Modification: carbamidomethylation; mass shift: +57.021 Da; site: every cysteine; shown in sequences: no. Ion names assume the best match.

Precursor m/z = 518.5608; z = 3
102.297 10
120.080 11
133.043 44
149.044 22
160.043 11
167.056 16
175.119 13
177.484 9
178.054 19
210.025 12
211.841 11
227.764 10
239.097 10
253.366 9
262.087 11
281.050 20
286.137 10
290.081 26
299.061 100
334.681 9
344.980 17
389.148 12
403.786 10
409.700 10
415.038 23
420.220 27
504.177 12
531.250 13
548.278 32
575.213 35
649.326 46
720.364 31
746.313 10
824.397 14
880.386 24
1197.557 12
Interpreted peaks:
y1: 175.119
y4: 420.220
y5: 548.278
y6: 649.326
y7: 720.364
y8: 880.386
b2: 290.081
b3: 389.148
b4: 504.177
b5: 575.213
y5-NH3: 531.250
a1: 133.043
a2: 262.087
int. VDA: 286.137
Rank 1: CEVDAVCATQSGTR 99%
Mods: only the fixed ones
Theoretical neutral mass: 1552.6610 Da
Explained intensity: 47%
Measured neutral mass: 1552.661 Da
Termini: one end was not made by the enzyme
Order not fixed by the main ion series: C1-E2, S11-T13

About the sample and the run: Digestion protease: trypsin. MS/MS on Q Exactive, fragmentation by HCD.